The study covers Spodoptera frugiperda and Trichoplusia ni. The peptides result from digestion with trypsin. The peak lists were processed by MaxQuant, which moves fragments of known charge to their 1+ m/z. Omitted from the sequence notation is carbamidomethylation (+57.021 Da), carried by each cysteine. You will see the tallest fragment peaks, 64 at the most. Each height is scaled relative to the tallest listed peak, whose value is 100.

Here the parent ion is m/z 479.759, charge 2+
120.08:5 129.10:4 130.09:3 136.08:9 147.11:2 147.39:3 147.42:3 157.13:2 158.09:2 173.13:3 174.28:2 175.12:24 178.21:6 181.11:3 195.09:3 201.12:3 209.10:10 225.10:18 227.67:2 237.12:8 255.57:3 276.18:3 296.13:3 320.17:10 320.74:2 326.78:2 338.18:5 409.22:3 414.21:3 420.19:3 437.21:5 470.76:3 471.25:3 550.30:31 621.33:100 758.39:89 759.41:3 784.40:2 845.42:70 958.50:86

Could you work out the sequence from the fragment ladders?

The precursor ion at m/z 479.759 carries charge 2+, so its neutral mass is 957.503 Da.

y series, C-terminal end first, starting from the mass of water plus a proton (19.018):
y1 175.12: +156.10 = R
y3 437.21: +262.09 = a gap, perhaps D + F, or M + M
y4 550.30: +113.09 = L/I
y5 621.33: +71.03 = A
y6 758.39: +137.06 = H
y7 845.42: +87.03 = S
Last y ion to whole peptide (MH+): 113.09 = L/I

b series from the N-terminal end, starting value H+ (1.007):
b2 201.12: +200.11 = a gap, perhaps L/I + S, or T + V
b3 338.18: +137.06 = H
b4 409.22: +71.04 = A
b ion 784.40: +375.18 = a gap, left open
End of the b ladder to MH+ - H2O: 156.10 = R

These singly charged ions give only part of the sequence: LSHAL[262.09 Da]R. L = Leu or Ile.

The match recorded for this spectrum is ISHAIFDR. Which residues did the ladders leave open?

FD accounts for the 262.09 gap (calc. 262.095).
Total: 957.503 Da calculated, 957.503 Da from the precursor.

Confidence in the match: confident, 99%
Peak labels: 120.08 -> F immonium, 158.09 -> y1-17, 173.13 -> a2, 175.12 -> y1, 181.11 -> internal HA-28, 201.12 -> b2, 209.10 -> internal HA, 225.10 -> internal SH, 296.13 -> internal SHA, 320.17 -> b3-18, 338.18 -> b3, 409.22 -> b4, 414.21 -> y7-18^2, 420.19 -> y3-17, 437.21 -> y3, 471.25 -> parent-17^2, 550.30 -> y4, 621.33 -> y5, 758.39 -> y6, 784.40 -> b7, 845.42 -> y7